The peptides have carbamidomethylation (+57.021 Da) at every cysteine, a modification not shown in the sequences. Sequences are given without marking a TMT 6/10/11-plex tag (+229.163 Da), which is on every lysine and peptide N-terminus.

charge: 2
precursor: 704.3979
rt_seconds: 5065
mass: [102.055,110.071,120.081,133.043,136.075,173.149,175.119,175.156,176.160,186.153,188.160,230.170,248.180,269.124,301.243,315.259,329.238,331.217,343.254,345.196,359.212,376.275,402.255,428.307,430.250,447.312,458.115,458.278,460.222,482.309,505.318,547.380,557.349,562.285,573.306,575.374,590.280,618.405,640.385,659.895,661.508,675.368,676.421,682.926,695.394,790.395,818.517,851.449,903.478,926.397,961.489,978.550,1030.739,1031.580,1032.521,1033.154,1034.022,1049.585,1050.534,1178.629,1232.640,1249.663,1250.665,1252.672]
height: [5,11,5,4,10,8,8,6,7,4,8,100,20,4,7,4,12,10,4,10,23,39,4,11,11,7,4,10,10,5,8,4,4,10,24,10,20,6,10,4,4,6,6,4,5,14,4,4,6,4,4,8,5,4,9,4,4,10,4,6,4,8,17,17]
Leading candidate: EACISLEK [99%]
Mods: only the fixed ones | Calculated mass: 1406.7845 Da | Backbone bonds with an ion: 6 of 7 | Organism: Mus musculus
Peaks accounted for: whole tag (230.170) | y1 (376.275) | b1 (359.212) | b3 (590.280) | b5 (790.395) | b2 (430.250) | y7 (1049.585) | a3 (562.285) | a1 (331.217) | b7 (1032.521) | y2 (505.318) | y6 (978.550) | b6 (903.478) | y3 (618.405) | p-H2O^2 (695.394) | immonium E (102.055) | a2 (402.255) | immonium C(cam) (133.043) | y5 (818.517) | y7-H2O (1031.580)

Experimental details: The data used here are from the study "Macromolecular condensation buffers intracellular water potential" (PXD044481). The sample is from Mus musculus. The sample: material: primary lung fibroblasts; tmt channels: control, hypoosmotic, hyperosmotic, low temperature, high temperature (duplicates) mixed in one run. Proteolysis was carried out with trypsin. Spectra were recorded on Q Exactive using HCD fragmentation.